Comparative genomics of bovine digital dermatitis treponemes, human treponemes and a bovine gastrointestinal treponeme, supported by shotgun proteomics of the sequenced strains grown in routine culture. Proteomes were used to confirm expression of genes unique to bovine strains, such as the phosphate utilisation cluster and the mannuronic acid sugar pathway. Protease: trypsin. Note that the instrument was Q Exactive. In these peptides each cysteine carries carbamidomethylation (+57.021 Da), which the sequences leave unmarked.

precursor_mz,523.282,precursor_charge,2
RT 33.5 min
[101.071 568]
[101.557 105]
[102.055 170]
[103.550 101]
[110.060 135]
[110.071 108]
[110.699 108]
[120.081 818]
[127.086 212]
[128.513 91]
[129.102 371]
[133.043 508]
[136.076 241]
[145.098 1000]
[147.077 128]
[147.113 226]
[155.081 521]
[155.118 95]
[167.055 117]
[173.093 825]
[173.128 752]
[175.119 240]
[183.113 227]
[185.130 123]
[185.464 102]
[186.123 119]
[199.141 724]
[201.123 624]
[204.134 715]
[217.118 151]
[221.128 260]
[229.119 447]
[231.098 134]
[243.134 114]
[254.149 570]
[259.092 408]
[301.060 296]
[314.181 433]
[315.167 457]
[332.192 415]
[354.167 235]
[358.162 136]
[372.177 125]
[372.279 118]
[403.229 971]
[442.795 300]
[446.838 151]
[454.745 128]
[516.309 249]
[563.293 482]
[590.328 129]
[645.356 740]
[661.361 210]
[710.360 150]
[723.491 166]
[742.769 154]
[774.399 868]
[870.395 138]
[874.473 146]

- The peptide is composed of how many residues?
  It has 10 residues.

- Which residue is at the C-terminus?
  Lysine, written K.

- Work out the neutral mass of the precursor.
  The m/z less the proton mass (1.00728), all multiplied by 2, is 1044.549 Da.

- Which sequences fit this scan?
  ATVEELAQGK
Match confidence: very strong
Close rivals: nothing close

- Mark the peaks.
  Q immonium at 101.071, E immonium at 102.055, y1-H2O+ at 129.102, a2+ at 145.098, y1+ at 147.113, b2-H2O+ at 155.081, b2+ at 173.093, int TV-CO at 173.128, int TV-H2O at 183.113, int LA at 185.130, y2-H2O+ at 186.123, int TV at 201.123, y2+ at 204.134, int VE at 229.119, int EE-CO at 231.098, int EL at 243.134, b3-H2O+ at 254.149, int EE at 259.092, y3-H2O+ at 314.181, y3-NH3+ at 315.167, y3+ at 332.192, int EEL-H2O at 354.167, int VEE at 358.162, int EEL at 372.177, y4+ at 403.229, y5+ at 516.309, y6+ at 645.356, y7+ at 774.399

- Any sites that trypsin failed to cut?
  There are none.